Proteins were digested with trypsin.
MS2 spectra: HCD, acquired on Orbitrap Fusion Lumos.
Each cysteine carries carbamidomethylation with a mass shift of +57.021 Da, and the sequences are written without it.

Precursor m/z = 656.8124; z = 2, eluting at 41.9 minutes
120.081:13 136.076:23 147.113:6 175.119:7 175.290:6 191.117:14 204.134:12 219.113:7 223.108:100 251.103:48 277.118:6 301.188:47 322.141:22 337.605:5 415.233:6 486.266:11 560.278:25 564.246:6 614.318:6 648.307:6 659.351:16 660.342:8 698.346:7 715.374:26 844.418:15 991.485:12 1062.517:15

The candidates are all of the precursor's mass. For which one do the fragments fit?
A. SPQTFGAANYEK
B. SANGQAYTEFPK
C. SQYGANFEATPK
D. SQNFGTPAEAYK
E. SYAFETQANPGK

It's E: SYAFETQANPGK. How many b and y ions does each candidate match? 1 for A, 1 for B, 1 for C, 1 for D and 12 for E.

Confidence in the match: 99%
Ion assignments: a2 223.11, b2 251.10, y3 301.19, y7 715.37, Y immonium 136.08, b3 322.14, y8 844.42, y10 1062.52, AF-CO internal 191.12, F immonium 120.08, y9 991.49, y2 204.13, y5 486.27, y7-NH3 698.35, AF internal 219.11, y1 147.11, p-NH3++ 648.31, y6 614.32, y4 415.23, FE internal 277.12